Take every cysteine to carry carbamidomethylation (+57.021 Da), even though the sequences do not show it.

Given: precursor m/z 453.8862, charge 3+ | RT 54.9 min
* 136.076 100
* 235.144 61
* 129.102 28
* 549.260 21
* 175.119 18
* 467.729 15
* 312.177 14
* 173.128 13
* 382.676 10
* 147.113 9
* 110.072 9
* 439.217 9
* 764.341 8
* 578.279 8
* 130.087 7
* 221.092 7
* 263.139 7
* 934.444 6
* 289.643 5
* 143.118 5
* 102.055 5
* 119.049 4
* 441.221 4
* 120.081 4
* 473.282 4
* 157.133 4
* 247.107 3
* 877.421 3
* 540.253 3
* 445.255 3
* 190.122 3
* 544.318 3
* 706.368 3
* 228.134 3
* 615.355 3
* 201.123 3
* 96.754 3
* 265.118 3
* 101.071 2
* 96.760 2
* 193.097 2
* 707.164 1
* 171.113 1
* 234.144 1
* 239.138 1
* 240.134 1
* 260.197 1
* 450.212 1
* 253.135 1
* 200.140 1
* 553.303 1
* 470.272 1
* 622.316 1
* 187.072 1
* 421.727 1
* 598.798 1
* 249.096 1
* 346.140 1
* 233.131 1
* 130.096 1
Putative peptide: YVYGLGEHEHR
Probability: 99%
Modified residues: none
Formula: C61H86N18O18
Mass error: +0.0 ppm
Explained intensity: 73%
Cleavages seen: 9 of 10
From protein: Maltase (TRIADDRAFT_26932, B3RZE9)
Observed mass: 1358.637 Da
Order not fixed by the main ion series: G6-E7
Interpreted peaks:
ion	m/z
y1	175.119
y2	312.177
y3	441.221
y4	578.279
y4(2+)	289.643
y6	764.341
y6(2+)	382.676
y7	877.421
y7(2+)	439.217
y8	934.444
y8(2+)	467.729
y9(2+)	549.260
y10(2+)	598.798
b2	263.139
y9-18(2+)	540.253
a2	235.144
int. GL-28	143.118
int. GL	171.113
int. GE	187.072
int. YG-28	193.097
int. YG	221.092
int. GLG	228.134
immonium E	102.055
immonium H	110.072
immonium Y	136.076

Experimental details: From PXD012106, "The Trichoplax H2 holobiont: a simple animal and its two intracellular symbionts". Biological source: Trichoplax sp. H2. Digestion was done with trypsin. Fragment spectra were generated by HCD and measured on Q Exactive.